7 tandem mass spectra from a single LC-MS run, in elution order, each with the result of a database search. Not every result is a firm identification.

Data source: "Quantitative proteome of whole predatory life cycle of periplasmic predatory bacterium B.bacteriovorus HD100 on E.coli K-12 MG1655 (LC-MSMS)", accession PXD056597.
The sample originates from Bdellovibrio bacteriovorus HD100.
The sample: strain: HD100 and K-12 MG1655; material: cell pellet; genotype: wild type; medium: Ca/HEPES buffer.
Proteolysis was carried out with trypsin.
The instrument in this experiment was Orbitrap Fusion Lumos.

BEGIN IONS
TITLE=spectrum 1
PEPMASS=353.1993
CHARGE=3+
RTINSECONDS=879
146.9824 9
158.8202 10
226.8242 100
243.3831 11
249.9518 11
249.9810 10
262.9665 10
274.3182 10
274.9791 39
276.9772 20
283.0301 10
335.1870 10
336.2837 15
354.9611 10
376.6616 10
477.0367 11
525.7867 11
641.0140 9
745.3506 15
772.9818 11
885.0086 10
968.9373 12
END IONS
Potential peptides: no confident match
Measured neutral mass: 1056.576 Da

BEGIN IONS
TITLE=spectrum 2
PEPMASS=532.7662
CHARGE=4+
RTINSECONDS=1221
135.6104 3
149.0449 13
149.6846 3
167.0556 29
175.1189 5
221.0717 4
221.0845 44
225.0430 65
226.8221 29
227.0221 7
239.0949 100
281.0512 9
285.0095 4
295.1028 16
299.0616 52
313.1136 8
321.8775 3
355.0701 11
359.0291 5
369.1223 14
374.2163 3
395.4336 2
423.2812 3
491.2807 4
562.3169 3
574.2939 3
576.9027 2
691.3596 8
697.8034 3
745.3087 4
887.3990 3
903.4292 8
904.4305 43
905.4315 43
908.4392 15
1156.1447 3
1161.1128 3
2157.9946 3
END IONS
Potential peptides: no confident match
Measured neutral mass: 2127.036 Da

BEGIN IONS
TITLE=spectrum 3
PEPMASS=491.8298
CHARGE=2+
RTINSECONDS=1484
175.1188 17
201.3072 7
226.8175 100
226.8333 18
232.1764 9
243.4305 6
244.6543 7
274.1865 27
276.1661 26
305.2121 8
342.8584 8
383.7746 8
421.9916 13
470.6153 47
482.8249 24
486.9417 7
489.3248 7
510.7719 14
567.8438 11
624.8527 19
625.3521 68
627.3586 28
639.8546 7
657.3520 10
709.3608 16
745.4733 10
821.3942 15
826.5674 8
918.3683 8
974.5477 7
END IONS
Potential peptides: not identified
Measured neutral mass: 981.645 Da

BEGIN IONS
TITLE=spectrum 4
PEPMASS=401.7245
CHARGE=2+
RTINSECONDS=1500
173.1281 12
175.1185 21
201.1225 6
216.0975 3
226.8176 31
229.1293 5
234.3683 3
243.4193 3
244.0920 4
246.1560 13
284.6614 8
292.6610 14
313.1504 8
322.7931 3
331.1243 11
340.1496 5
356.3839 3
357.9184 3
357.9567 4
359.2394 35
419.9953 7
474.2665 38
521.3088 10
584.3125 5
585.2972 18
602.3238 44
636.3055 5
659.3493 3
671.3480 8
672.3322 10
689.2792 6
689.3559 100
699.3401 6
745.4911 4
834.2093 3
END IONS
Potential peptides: no confident match
Measured neutral mass: 801.434 Da

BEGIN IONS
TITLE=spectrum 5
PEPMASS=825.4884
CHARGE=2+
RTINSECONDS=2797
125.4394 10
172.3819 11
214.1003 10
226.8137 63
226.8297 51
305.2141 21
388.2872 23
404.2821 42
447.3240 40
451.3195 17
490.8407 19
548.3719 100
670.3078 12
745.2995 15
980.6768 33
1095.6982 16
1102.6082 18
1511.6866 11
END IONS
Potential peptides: unassigned
Measured neutral mass: 1648.962 Da

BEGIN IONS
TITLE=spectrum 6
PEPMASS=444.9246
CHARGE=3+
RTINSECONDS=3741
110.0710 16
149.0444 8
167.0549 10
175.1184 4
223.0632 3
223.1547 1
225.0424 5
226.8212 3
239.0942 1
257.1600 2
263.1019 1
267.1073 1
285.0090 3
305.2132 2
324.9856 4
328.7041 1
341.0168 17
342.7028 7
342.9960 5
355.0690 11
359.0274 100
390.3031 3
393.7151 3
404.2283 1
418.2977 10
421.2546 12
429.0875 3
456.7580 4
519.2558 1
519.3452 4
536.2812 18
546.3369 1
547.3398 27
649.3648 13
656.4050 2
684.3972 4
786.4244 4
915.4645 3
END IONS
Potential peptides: {"(tmtpro)-LEVLDHFR": "35%"}
Measured neutral mass: 1331.752 Da
Peaks accounted for: 110.0710 is imm. H | 175.1184 is y1 | 305.2132 is tag ion | 390.3031 is a1 | 393.7151 is y6++ | 418.2977 is b1 | 519.3452 is a2 | 547.3398 is b2 | 786.4244 is y6 | 915.4645 is y7

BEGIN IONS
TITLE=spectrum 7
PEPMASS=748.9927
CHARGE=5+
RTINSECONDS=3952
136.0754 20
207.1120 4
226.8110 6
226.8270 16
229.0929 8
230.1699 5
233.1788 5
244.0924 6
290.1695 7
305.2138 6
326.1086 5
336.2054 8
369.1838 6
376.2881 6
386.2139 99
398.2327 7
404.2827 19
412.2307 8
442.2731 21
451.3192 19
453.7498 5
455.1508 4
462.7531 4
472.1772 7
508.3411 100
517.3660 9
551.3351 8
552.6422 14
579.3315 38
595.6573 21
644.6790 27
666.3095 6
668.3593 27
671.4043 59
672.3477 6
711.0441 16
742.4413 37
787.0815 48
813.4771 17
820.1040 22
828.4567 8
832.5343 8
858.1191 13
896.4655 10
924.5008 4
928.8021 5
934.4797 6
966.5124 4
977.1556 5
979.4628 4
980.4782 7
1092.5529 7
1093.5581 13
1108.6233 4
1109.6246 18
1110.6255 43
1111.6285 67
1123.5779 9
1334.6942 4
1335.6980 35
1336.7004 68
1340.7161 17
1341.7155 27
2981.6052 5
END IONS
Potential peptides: none found
Measured neutral mass: 3739.927 Da